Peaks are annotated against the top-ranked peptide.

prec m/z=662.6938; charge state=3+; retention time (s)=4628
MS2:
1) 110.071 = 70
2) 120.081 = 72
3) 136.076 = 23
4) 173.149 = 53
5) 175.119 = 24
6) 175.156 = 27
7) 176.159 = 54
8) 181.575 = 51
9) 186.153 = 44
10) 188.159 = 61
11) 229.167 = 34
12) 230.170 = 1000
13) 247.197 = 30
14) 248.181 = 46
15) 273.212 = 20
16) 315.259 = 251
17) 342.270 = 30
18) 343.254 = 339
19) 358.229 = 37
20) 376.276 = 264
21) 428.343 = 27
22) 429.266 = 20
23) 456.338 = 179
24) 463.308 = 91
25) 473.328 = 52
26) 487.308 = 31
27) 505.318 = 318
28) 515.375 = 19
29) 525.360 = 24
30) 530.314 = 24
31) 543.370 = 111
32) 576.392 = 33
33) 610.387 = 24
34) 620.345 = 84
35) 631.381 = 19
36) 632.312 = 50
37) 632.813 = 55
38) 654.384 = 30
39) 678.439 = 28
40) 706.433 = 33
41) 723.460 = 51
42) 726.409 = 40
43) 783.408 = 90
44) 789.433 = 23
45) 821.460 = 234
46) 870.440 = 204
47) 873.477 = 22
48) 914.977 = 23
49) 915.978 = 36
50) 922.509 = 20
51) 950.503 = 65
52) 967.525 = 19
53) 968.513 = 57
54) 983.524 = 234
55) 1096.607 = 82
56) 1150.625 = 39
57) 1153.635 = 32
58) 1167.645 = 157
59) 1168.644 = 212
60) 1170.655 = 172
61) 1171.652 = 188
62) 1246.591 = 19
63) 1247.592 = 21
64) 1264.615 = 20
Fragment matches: 376.276 y1; 463.308 y2; 576.392 y3; 723.460 y4; 967.525 y6; 358.229 b1; 429.266 b2; 530.314 b3; 632.312 b9^2; 706.433 y4-NH3; 821.460 y5-NH3; 950.503 y6-NH3; 726.409 b5-NH3; 873.477 b6-NH3; 1246.591 b9-NH3; 120.081 F immonium; 230.170 whole tag; 632.813 b9^2 iso1; 1247.592 b9-NH3 iso1
Top candidate: (tmt)-QATGRFEEDFISK(tmt)
Est. probability: 0.99
Modified residues: a TMT 6/10/11-plex tag on the N-terminus and a TMT 6/10/11-plex tag on K13
Molecular formula: C83[13C]8H142N20[15N]2O27
Precursor mass error: -1.4 ppm
Matched intensity: 37%
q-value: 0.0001
Protein's organism: Mus musculus
Probable second peptide in the scan: (tmt)-ILSYDEK(tmt) (2+, m/z 663.39): 456.338 b2; 505.318 y2; 543.370 b3; 620.345 y3; 783.408 y4; 870.440 y5; 983.524 y6

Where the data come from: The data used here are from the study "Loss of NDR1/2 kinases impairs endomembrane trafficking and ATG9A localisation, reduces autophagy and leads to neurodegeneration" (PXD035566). Biological source: Mus musculus. Conditions of this sample: strain: C57BL/6J background; material: hippocampus; time: postnatal day 20; extract: total proteome (phospho-enrichment flow-through), high-pH reversed-phase fraction; tmt mix: 5 control and 5 Ndr1/2 double knockout hippocampi; fraction: high-pH fraction 4. Digestion of the proteins employed trypsin. Spectra were acquired by HCD fragmentation; the instrument was Orbitrap Eclipse.